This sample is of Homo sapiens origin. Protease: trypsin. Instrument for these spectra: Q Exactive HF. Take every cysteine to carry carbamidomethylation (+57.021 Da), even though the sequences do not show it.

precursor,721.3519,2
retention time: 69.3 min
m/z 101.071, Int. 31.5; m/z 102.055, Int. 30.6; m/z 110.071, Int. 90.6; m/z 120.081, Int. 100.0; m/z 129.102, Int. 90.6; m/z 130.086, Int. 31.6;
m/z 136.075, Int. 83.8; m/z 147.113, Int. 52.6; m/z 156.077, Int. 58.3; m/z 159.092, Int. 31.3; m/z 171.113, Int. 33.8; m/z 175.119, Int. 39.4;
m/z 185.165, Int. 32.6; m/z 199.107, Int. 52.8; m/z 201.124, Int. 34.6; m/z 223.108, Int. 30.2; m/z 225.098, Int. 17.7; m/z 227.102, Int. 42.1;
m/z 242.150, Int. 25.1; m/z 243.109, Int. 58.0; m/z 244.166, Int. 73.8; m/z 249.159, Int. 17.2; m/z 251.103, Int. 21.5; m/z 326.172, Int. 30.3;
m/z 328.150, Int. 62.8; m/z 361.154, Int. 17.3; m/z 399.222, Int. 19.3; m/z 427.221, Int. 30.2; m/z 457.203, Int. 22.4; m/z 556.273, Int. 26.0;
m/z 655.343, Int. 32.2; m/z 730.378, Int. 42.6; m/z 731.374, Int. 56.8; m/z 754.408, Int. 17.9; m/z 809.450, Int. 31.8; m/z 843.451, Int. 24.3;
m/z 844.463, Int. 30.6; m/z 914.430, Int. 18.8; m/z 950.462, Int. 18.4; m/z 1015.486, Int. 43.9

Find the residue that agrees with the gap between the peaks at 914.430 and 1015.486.
Subtraction gives 101.056, which matches the residue mass of threonine (T) (101.048).

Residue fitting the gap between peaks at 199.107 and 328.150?
Delta = 129.043; match: glutamate (E) (residue mass 129.043).

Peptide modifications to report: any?
No, nothing to report.

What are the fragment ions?
156.077: y1 +H | 243.109: y2 +S | 457.203: y4 +DV | 556.273: y5 +V | 655.343: y6 +V | 754.408: y7 +V | 914.430: y8 +C | 1015.486: y9 +T | 199.107: b2 +TP | 328.150: b3 +E | 427.221: b4 +V | 225.098: y2-H2O | 171.113: a2 | 399.222: a4 | 326.172: internal-PEV | 361.154: internal-VTC | 102.055: imm. E | 110.071: imm. H

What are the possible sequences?
TPEVTCVVVDVSH
Certainty: confident